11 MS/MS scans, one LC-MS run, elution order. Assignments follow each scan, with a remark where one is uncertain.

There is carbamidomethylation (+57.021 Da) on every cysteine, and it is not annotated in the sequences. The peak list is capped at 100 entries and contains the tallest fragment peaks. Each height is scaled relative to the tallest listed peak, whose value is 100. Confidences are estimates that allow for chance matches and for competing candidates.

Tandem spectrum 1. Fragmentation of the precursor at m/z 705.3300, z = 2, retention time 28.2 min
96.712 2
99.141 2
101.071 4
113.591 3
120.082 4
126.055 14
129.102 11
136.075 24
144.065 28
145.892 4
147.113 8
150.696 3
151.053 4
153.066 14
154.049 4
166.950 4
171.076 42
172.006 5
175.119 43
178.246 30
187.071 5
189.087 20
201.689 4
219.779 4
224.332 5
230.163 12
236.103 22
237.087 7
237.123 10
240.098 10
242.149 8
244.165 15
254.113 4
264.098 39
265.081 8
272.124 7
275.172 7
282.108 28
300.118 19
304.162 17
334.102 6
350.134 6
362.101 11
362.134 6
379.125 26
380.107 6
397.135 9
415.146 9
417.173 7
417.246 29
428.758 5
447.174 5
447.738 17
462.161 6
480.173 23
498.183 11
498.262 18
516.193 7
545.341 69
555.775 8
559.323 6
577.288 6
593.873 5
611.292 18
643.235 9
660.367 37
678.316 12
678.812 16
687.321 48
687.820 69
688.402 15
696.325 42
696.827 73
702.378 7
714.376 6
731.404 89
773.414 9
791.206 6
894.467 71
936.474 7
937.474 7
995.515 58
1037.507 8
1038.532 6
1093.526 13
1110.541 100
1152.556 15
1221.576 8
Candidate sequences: {"(ac)-EQDTYADKLER": "medium"}
Fragment annotation: 175.119 (y1); 304.162 (y2); 417.246 (y3); 545.341 (y4); 660.367 (y5); 731.404 (y6); 894.467 (y7); 447.738 (y7++); 995.515 (y8); 498.262 (y8++); 1110.541 (y9); 555.775 (y9++); 300.118 (b2); 415.146 (b3); 516.193 (b4); 714.376 (y6-NH3); 1093.526 (y9-NH3); 1221.576 (y10-NH3); 611.292 (y10-NH3++); 282.108 (b2-H2O); 397.135 (b3-H2O); 498.183 (b4-H2O); 144.065 (a1); 272.124 (a2); 696.325 (precursor-H2O++); 187.071 (int AD); 350.134 (int YAD); 101.071 (Imm-Q); 136.075 (Imm-Y)

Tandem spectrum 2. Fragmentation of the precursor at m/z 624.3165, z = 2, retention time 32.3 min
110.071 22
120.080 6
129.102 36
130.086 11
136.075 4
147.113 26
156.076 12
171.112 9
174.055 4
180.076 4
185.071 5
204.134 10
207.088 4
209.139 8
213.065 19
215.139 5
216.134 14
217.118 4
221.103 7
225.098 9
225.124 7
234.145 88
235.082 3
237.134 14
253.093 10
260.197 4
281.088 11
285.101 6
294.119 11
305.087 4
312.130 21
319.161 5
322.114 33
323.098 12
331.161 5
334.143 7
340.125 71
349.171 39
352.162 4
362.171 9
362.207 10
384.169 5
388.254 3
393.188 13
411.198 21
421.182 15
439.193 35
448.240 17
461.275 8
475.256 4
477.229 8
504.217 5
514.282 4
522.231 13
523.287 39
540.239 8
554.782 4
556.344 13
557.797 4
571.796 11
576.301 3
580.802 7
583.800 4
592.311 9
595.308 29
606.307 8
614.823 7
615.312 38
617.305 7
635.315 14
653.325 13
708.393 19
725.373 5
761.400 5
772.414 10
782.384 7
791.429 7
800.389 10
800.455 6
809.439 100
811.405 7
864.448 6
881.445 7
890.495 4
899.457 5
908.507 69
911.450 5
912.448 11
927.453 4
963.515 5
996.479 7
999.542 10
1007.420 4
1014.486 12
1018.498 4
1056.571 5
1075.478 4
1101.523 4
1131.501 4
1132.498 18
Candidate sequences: {"SN(deam)HVTLFVDSK": "high"}
Modifications: deamidation on N2; Elemental formula: C55H86N14O19; Error: -0.7 ppm; Bonds covered: 10 of 10; Protein match: Large ribosomal subunit protein uL22 (rplV, A0A0H5B632)
Fragment annotation: 147.113 (y1); 234.145 (y2); 349.171 (y3); 448.240 (y4); 595.308 (y5); 708.393 (y6); 809.439 (y7); 908.507 (y8); 523.287 (y9++); 580.802 (y10++); 340.125 (b3); 439.193 (b4); 540.239 (b5); 653.325 (b6); 800.389 (b7); 899.457 (b8); 1014.486 (b9); 1101.523 (b10); 129.102 (y1-H2O); 130.086 (y1-NH3); 216.134 (y2-H2O); 217.118 (y2-NH3); 331.161 (y3-H2O); 791.429 (y7-H2O); 890.495 (y8-H2O); 514.282 (y9-H2O++); 571.796 (y10-H2O++); 322.114 (b3-H2O); 323.098 (b3-NH3); 421.182 (b4-H2O); 522.231 (b5-H2O); 635.315 (b6-H2O); 782.384 (b7-H2O); 881.445 (b8-H2O); 996.479 (b9-H2O); 312.130 (a3); 411.198 (a4); 615.312 (precursor-H2O++); 209.139 (int HV-CO); 215.139 (int TL); 225.098 (int N(deam)H-CO); 237.134 (int HV); 253.093 (int N(deam)H); 352.162 (int N(deam)HV); 362.171 (int FVD); 362.207 (int TLF); 461.275 (int VTLF); 475.256 (int LFVD); 110.071 (Imm-H); 120.080 (Imm-F)

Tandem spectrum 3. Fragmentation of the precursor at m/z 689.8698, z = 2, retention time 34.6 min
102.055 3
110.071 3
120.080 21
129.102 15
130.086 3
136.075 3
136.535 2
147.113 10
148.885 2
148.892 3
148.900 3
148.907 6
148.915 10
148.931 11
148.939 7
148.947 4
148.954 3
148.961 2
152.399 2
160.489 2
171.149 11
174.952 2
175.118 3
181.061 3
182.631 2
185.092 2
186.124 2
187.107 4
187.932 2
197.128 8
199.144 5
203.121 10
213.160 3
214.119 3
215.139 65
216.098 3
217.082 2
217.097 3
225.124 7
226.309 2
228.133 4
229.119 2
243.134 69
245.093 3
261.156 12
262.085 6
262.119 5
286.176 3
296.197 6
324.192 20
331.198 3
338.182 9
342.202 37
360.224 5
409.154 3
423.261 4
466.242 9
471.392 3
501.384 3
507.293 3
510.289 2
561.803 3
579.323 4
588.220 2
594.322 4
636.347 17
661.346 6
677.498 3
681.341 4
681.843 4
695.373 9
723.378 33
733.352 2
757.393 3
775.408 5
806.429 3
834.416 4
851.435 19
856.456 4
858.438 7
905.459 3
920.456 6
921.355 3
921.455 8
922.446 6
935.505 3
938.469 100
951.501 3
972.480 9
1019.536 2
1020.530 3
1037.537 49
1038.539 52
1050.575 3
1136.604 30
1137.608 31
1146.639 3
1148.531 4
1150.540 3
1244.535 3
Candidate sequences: {"EIVVSQSGIQRY": "high"}
Modifications: none; Elemental formula: C60H99N17O20; Error: -0.1 ppm; Bonds covered: 9 of 11
Fragment annotation: 338.182 (y2); 466.242 (y3); 579.323 (y4); 636.347 (y5); 723.378 (y6); 851.435 (y7); 938.469 (y8); 1037.537 (y9); 1136.604 (y10); 243.134 (b2); 342.202 (b3); 834.416 (y7-NH3); 920.456 (y8-H2O); 1019.536 (y9-H2O); 225.124 (b2-H2O); 324.192 (b3-H2O); 423.261 (b4-H2O); 510.289 (b5-H2O); 102.055 (a1); 215.139 (a2); 171.149 (int VV-CO); 187.107 (int VS); 199.144 (int VV); 213.160 (int IV); 216.098 (int SQ); 286.176 (int VVS); 136.075 (Imm-Y); 1020.530 (y9-H2O isotope); 1038.539 (y9 isotope); 1137.608 (y10 isotope)

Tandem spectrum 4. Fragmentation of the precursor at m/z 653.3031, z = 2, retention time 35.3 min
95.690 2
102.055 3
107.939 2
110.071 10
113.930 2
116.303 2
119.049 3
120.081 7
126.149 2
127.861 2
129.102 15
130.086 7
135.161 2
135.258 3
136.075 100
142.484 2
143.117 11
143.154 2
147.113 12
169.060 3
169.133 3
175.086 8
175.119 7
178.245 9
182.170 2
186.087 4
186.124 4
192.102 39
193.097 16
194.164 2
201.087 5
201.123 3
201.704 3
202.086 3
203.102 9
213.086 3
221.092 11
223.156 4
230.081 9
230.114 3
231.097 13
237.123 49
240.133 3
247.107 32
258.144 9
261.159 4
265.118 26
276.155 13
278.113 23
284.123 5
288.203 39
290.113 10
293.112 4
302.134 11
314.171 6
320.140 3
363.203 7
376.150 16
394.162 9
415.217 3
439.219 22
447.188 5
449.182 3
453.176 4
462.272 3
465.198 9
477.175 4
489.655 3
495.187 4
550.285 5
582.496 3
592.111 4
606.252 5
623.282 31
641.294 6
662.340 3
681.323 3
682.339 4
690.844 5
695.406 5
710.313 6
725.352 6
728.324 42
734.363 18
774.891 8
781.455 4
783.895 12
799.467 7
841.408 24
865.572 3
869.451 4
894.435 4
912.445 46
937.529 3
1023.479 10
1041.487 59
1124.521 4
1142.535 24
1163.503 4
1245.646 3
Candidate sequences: {"YTEALSW(ox)YEK": "medium"}
Fragment annotation: 147.113 (y1); 276.155 (y2); 439.219 (y3); 641.294 (y4); 728.324 (y5); 841.408 (y6); 912.445 (y7); 1041.487 (y8); 1142.535 (y9); 265.118 (b2); 394.162 (b3); 465.198 (b4); 129.102 (y1-H2O); 130.086 (y1-NH3); 258.144 (y2-H2O); 623.282 (y4-H2O); 710.313 (y5-H2O); 894.435 (y7-H2O); 1023.479 (y8-H2O); 1124.521 (y9-H2O); 247.107 (b2-H2O); 376.150 (b3-H2O); 447.188 (b4-H2O); 237.123 (a2); 201.087 (int EA); 201.123 (int LS); 203.102 (int TE-CO); 213.086 (int TE-H2O); 231.097 (int TE); 284.123 (int TEA-H2O); 290.113 (int SW(ox)); 293.112 (int YE); 302.134 (int TEA); 314.171 (int EAL); 415.217 (int TEAL); 453.176 (int SW(ox)Y); 477.175 (int W(ox)YE-H2O); 495.187 (int W(ox)YE); 102.055 (Imm-E); 136.075 (Imm-Y)

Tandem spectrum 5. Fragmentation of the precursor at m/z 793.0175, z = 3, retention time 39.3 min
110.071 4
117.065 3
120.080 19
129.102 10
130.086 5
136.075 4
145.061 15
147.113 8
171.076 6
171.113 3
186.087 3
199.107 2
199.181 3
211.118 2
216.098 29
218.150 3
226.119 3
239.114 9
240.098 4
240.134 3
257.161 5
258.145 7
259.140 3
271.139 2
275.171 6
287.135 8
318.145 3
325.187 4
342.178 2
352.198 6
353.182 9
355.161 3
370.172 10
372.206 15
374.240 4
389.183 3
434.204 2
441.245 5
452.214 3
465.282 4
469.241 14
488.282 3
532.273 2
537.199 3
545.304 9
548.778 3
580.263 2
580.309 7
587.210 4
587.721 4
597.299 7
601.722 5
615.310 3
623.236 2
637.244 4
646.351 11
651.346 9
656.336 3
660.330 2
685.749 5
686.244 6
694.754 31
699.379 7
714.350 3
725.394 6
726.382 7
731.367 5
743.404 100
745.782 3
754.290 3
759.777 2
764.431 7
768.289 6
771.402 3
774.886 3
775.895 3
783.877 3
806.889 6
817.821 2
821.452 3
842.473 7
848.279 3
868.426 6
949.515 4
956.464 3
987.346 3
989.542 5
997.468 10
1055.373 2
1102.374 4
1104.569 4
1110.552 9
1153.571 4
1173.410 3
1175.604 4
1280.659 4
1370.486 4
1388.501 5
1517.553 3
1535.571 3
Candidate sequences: {"SGAAFENM(ox)PQEADFVPTGNVQK and an aluminium ion in place of three protons (+23.958 Da), position not fixed by the fragments": "fairly high"}
Fragment annotation: 147.113 (y1); 275.171 (y2); 374.240 (y3); 488.282 (y4); 545.304 (y5); 646.351 (y6); 743.404 (y7); 372.206 (y7++); 842.473 (y8); 989.542 (y9); 1104.569 (y10); 1175.604 (y11); 145.061 (b2); 216.098 (b3); 287.135 (b4); 434.204 (b5); 587.210 (b6); 848.279 (b8); 1388.501 (b13); 1535.571 (b14); 129.102 (y1-H2O); 130.086 (y1-NH3); 257.161 (y2-H2O); 258.145 (y2-NH3); 725.394 (y7-H2O); 726.382 (y7-NH3); 1370.486 (b13-H2O); 1517.553 (b14-H2O); 117.065 (a2); 259.140 (a4); 171.113 (int PT-CO); 199.107 (int PT); 226.119 (int PQ); 271.139 (int GNV); 342.178 (int NVQ); 355.161 (int PQE); 370.172 (int PTGN); 469.241 (int PTGNV); 597.299 (int PTGNVQ); 120.080 (Imm-F)

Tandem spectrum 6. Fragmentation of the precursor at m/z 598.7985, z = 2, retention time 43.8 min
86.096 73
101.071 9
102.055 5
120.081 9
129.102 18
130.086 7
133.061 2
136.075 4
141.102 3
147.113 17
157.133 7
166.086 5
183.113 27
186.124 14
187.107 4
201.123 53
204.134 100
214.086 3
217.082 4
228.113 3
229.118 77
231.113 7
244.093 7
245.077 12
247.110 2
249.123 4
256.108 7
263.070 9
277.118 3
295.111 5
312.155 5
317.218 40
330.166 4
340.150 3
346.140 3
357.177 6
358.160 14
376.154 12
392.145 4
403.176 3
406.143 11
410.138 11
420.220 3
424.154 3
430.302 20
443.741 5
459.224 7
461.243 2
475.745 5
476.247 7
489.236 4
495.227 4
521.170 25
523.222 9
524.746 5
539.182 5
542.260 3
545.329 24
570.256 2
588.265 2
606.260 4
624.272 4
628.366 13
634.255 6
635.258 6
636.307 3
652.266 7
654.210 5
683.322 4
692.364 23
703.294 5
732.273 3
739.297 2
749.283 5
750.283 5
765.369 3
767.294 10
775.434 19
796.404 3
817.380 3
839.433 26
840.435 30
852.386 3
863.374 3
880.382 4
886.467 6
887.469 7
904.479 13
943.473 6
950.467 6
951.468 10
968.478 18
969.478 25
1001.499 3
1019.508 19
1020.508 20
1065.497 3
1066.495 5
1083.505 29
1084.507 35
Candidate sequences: {"LDQ(deam)FM(ox)DLIGK": "high"}
Modifications: deamidation on Q3 and oxidation on M5; Elemental formula: C53H85N11O18S; Error: +2.5 ppm; Bonds covered: 9 of 9
Fragment annotation: 147.113 (y1); 204.134 (y2); 317.218 (y3); 430.302 (y4); 545.329 (y5); 692.364 (y6); 839.433 (y7); 420.220 (y7++); 968.478 (y8); 1083.505 (y9); 542.260 (y9++); 229.118 (b2); 358.160 (b3); 652.266 (b5); 767.294 (b6); 880.382 (b7); 129.102 (y1-H2O); 130.086 (y1-NH3); 186.124 (y2-H2O); 187.107 (y2-NH3); 628.366 (y6-CH4SO); 775.434 (y7-CH4SO); 904.479 (y8-CH4SO); 950.467 (y8-H2O); 1019.508 (y9-CH4SO); 1065.497 (y9-H2O); 340.150 (b3-H2O); 588.265 (b5-CH4SO); 634.255 (b5-H2O); 703.294 (b6-CH4SO); 749.283 (b6-H2O); 201.123 (a2); 330.166 (a3); 624.272 (a5); 739.297 (a6); 852.386 (a7); 217.082 (int DQ(deam)-CO); 245.077 (int DQ(deam)); 249.123 (int Q(deam)F-CO); 263.070 (int M(ox)D); 277.118 (int Q(deam)F); 295.111 (int FM(ox)); 376.154 (int M(ox)DL); 392.145 (int DQ(deam)F); 410.138 (int FM(ox)D); 424.154 (int Q(deam)FM(ox)); 489.236 (int M(ox)DLI); 523.222 (int FM(ox)DL); 539.182 (int DQ(deam)FM(ox)); 86.096 (Imm-L/I); 120.081 (Imm-F); 1020.508 (y9-CH4SO isotope); 1084.507 (y9 isotope)

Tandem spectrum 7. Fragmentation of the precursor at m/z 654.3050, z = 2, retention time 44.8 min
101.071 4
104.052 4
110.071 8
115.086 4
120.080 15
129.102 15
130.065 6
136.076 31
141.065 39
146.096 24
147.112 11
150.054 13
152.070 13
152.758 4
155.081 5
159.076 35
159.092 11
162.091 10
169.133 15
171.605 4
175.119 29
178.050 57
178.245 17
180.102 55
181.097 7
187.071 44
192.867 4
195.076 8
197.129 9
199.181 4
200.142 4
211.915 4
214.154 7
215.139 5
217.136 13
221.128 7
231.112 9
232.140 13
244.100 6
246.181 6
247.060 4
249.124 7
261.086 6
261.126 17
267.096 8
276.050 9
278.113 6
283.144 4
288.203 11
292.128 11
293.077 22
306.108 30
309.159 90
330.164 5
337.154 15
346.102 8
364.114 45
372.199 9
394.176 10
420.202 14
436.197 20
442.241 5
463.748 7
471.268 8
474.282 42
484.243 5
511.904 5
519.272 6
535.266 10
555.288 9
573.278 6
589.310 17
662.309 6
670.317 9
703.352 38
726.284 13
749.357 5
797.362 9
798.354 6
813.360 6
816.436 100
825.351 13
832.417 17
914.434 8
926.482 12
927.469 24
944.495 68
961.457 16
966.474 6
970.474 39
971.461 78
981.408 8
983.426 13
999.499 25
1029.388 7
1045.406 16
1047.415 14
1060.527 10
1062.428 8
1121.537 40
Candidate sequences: {"(+26)-YFGPFDGHDVK": "very low"}
Fragment annotation: 147.112 (y1); 246.181 (y2); 555.288 (y5); 670.317 (y6); 914.434 (y8); 971.461 (y9); 337.154 (b2); 394.176 (b3); 1062.428 (b9); 129.102 (y1-H2O); 162.091 (a1); 309.159 (a2); 110.071 (Imm-H); 120.080 (Imm-F); 136.076 (Imm-Y)

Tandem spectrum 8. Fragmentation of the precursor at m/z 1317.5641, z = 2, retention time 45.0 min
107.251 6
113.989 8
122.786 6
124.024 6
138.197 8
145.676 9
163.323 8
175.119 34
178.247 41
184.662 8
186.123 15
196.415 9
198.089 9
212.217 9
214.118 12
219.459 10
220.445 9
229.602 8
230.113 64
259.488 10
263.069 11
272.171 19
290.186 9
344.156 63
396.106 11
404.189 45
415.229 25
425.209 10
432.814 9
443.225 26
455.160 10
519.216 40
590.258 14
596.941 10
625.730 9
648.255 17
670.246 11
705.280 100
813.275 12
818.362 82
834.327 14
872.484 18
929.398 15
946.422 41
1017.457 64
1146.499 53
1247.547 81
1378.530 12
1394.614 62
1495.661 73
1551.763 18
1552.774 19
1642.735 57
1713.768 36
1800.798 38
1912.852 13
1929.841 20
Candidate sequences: {"TQNVM(ox)DESAFTFTEAQLGEDNDR": "high"}
Modifications: oxidation on M5; Elemental formula: C108H164N30O45S; Error: -1.9 ppm; Bonds covered: 20 of 22
Fragment annotation: 175.119 (y1); 404.189 (y3); 519.216 (y4); 648.255 (y5); 818.362 (y7); 946.422 (y8); 1017.457 (y9); 1146.499 (y10); 1247.547 (y11); 1394.614 (y12); 1495.661 (y13); 1642.735 (y14); 1713.768 (y15); 1800.798 (y16); 230.113 (b2); 344.156 (b3); 443.225 (b4); 590.258 (b5); 705.280 (b6); 834.327 (b7); 1929.841 (b17); 929.398 (y8-NH3); 425.209 (b4-H2O); 415.229 (a4); 186.123 (int NV-CO); 214.118 (int NV); 263.069 (int M(ox)D)

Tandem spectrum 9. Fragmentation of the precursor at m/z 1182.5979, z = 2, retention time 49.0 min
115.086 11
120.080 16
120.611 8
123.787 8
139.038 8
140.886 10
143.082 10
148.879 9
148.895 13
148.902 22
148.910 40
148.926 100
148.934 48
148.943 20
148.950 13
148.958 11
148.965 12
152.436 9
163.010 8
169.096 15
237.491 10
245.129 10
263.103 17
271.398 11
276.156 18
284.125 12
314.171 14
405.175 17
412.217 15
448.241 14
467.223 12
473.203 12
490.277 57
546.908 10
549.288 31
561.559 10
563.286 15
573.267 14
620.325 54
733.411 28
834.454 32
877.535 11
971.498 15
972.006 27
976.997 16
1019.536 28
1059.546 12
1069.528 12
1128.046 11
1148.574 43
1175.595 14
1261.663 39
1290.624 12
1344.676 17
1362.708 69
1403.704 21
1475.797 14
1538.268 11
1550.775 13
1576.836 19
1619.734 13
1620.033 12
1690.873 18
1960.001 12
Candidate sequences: no peptide assigned

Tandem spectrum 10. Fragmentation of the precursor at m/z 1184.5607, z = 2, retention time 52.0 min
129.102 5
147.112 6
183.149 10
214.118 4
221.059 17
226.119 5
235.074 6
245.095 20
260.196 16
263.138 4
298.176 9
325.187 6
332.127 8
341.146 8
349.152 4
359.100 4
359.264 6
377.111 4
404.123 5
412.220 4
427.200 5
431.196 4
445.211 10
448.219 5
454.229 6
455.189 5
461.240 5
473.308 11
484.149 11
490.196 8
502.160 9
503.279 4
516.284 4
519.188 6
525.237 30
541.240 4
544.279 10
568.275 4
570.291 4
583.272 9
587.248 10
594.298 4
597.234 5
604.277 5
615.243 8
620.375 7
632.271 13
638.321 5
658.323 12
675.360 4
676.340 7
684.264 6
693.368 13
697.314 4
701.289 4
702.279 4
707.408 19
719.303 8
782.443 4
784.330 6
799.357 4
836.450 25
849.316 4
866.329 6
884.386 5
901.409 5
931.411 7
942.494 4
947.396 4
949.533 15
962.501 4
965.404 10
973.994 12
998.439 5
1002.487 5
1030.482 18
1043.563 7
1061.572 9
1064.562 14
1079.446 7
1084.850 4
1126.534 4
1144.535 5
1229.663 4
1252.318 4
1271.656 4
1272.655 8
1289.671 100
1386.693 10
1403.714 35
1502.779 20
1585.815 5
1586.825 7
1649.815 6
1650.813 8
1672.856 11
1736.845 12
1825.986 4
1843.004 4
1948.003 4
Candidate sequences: {"GM(diox)SNPLSM(ox)VNPQDIESFNVLK": "fairly high"}
Modifications: dioxidation on M2 and oxidation on M8; Elemental formula: C100H162N26O36S2; Error: -0.8 ppm; Bonds covered: 17 of 20
Fragment annotation: 147.112 (y1); 260.196 (y2); 359.264 (y3); 473.308 (y4); 620.375 (y5); 707.408 (y6); 836.450 (y7); 949.533 (y8); 1064.562 (y9); 1289.671 (y11); 1403.714 (y12); 1502.779 (y13); 1649.815 (y14); 1736.845 (y15); 973.994 (y17++); 221.059 (b2); 519.188 (b5); 632.271 (b6); 719.303 (b7); 866.329 (b8); 965.404 (b9); 1079.446 (b10); 129.102 (y1-H2O); 1271.656 (y11-H2O); 1272.655 (y11-NH3); 1386.693 (y12-NH3); 1585.815 (y14-CH4SO); 1672.856 (y15-CH4SO); 404.123 (b4-H2O); 502.160 (b5-NH3); 615.243 (b6-NH3); 701.289 (b7-H2O); 702.279 (b7-NH3); 849.316 (b8-NH3); 901.409 (b9-CH4SO); 947.396 (b9-H2O); 604.277 (a6); 214.118 (int VN); 226.119 (int PQ); 235.074 (int SM(ox)); 298.176 (int PLS); 325.187 (int NPL); 341.146 (int PQD); 349.152 (int SFN); 412.220 (int SNPL); 445.211 (int PLSM(ox)); 448.219 (int SFNV); 454.229 (int PQDI); 455.189 (int NPQD); 544.279 (int PLSM(ox)V); 583.272 (int PQDIE); 658.323 (int PLSM(ox)VN); 1586.825 (y14-CH4SO isotope); 1650.813 (y14 isotope)

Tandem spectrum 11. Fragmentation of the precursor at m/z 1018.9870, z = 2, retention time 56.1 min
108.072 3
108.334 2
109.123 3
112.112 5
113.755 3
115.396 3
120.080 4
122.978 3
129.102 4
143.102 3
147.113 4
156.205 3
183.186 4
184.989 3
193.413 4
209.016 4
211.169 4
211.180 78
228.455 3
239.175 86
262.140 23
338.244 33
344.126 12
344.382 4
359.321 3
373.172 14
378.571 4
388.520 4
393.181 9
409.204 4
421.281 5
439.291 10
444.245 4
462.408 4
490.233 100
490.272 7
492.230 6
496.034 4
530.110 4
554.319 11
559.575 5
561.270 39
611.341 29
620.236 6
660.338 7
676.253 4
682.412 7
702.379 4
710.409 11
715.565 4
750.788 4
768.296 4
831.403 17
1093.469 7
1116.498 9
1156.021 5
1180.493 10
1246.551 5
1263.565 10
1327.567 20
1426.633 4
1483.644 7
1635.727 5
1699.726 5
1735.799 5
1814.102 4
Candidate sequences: {"(+26)-IVVTDGVFSM(ox)DGNVAPMDK": "fairly high"}
Modifications: an acetaldehyde adduct on the N-terminus and oxidation on M10; Error: -0.0 ppm; Bonds covered: 15 of 18; Protein match: 2-amino-3-ketobutyrate coenzyme A ligase (kbl, A0A2G9II59)
Fragment annotation: 147.113 (y1); 262.140 (y2); 393.181 (y3); 490.233 (y4); 561.270 (y5); 660.338 (y6); 831.403 (y8); 1093.469 (y10); 1180.493 (y11); 1327.567 (y12); 1426.633 (y13); 1483.644 (y14); 1699.726 (y16); 239.175 (b2); 338.244 (b3); 439.291 (b4); 554.319 (b5); 611.341 (b6); 710.409 (b7); 129.102 (y1-H2O); 1116.498 (y11-CH4SO); 1263.565 (y12-CH4SO); 1635.727 (y16-CH4SO); 421.281 (b4-H2O); 112.112 (a1); 211.180 (a2); 682.412 (a7); 344.126 (int PMD); 373.172 (int VTDG); 120.080 (Imm-F)

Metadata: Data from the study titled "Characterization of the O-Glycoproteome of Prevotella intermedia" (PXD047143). The sample was prepared from Prevotella intermedia ATCC 25611 = DSM 20706. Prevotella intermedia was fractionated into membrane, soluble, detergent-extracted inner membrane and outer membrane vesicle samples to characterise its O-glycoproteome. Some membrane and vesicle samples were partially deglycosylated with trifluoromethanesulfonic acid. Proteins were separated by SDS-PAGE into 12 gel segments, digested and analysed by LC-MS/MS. Sample conditions: strain: ATCC 25611. Protease: trypsin. Spectra from Orbitrap Fusion Lumos.